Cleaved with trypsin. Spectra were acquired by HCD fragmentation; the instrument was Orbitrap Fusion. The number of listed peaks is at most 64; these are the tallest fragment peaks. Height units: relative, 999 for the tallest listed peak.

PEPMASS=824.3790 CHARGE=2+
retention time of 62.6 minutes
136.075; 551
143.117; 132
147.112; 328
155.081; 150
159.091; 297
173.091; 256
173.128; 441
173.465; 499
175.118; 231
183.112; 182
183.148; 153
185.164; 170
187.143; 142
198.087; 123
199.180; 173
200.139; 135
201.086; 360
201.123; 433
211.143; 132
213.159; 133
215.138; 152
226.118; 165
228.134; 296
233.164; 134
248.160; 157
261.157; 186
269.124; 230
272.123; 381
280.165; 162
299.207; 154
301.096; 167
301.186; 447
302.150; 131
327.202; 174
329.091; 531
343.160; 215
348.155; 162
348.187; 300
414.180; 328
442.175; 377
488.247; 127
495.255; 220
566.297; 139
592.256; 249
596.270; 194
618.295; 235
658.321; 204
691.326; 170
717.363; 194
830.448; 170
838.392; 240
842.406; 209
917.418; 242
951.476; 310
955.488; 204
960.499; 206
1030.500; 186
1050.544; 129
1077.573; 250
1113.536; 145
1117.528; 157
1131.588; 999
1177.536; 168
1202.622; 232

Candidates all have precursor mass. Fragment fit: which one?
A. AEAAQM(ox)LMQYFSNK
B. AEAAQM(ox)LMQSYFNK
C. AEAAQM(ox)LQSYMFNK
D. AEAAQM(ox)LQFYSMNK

Selected: A, AEAAQM(ox)LMQYFSNK. b and y ions matched to peaks: 11 for A, 9 for B, 8 for C and 8 for D.

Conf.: firm, 99%
Assigned peaks: y1 = 147.11, y2 = 261.16, y3 = 348.19, y4 = 495.26, y5 = 658.32, y7 = 917.42, y8 = 1030.50, y9 = 1177.54, b2 = 201.09, b3 = 272.12, b4 = 343.16, y9-CH4SO = 1113.54, a2 = 173.09, Imm-Y = 136.08